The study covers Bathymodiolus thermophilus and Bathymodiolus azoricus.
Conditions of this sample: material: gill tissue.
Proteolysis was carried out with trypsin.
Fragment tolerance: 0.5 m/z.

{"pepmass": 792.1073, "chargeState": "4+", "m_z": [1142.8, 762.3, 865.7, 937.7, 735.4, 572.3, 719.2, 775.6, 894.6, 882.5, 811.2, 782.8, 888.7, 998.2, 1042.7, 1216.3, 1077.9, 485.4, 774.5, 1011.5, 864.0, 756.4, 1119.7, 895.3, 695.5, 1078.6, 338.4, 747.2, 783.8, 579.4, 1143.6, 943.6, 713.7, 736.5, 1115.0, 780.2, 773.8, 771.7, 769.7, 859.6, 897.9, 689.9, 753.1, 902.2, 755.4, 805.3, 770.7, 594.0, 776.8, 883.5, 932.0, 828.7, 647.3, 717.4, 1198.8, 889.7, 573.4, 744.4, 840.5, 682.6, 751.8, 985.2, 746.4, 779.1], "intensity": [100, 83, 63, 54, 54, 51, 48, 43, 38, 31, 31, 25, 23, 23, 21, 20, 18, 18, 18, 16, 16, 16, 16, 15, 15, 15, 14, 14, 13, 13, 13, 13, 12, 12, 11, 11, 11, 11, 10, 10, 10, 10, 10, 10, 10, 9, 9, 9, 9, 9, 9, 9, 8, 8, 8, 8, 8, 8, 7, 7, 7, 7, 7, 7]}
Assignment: IRGEGDAASASNYAEAYNKDAEFYSFYR
Estimated probability: 99%
Alternative assignments: none
Modified residues: none | Chemical formula: C140H197N37O48 | Precursor error: -3.5 ppm | Share of listed intensity explained: 61% | Bond coverage: 12 of 27 | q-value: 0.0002 | Measured neutral mass: 3164.400 Da | Residues the ladder does not order: I1-A8, S9-A10, S11-Y13, E15-Y17, N18-K19, F26-R28
What each peak is:
ion	m/z
y3 or a5	485.4
y4	572.3
y4 isotope	573.4
b14²⁺	682.6
y5-H2O	717.4
b21³⁺	719.2
y5	735.4
y5 isotope	736.5
b22³⁺	762.3
b23³⁺	811.2
b9-NH3	840.5
b17²⁺	864.0
b24³⁺	865.7
y6	882.5
y6 isotope	883.5
b25³⁺	894.6
y14²⁺	902.2
y15²⁺	937.7
b19²⁺	985.2
y7	1011.5
b20²⁺	1042.7
b21²⁺	1077.9
y18²⁺	1119.7
b22²⁺	1142.8
y20²⁺	1198.8
b23²⁺	1216.3